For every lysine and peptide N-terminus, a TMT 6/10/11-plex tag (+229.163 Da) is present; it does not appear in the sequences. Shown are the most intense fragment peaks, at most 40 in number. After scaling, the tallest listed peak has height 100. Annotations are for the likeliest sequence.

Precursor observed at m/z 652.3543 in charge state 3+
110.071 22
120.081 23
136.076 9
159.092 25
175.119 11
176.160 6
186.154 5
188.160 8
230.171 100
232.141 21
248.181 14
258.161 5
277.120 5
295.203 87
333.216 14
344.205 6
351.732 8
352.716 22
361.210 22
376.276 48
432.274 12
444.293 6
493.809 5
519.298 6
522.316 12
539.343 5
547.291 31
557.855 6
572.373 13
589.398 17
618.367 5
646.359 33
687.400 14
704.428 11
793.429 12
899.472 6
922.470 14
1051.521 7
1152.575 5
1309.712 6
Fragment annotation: 120.08 (immonium F), 159.09 (immonium W), 230.17 (cleaved tag), 277.12 (int FE), 295.20 (y3++), 333.22 (a1), 344.21 (y4-NH3++), 352.72 (y4++), 361.21 (b1), 376.28 (y1), 519.30 (a2), 547.29 (b2), 572.37 (y3-NH3), 589.40 (y3), 618.37 (a3), 646.36 (b3), 687.40 (y4-NH3), 704.43 (y4), 793.43 (b4), 922.47 (b5), 1051.52 (b6)
Match: MWVFEETVN[+0.9840]GRK
ID confidence: 99%
Chemical formula: C83[13C]8H141N19[15N]2O24S
Theoretical neutral mass: 1954.0388 Da
Error: +1.2 ppm
Intensity explained: 75%
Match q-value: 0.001
Protein match: Glycerol-3-phosphate dehydrogenase 1-like protein (GPD1L, Q8N335)
Taxon: Homo sapiens

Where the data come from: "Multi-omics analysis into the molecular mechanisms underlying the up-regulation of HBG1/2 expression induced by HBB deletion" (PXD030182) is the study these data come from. Sample source (organism): Homo sapiens. The study asks how homozygous knockout of HBB in the human erythroid progenitor cell line HUDEP2 leads to up-regulation of HBG1/2 (fetal globin). Wild-type and HBB-knockout cells (three biological replicates each) were compared by ATAC-seq, RNA-seq, TMT-labelled proteomics and TiO2-enriched phosphoproteomics. The sample: strain: HUDEP2; material: cells; mixed conditions: wild type and HBB knockout. Proteins were digested with trypsin. Recorded with HCD fragmentation (instrument: LTQ Orbitrap).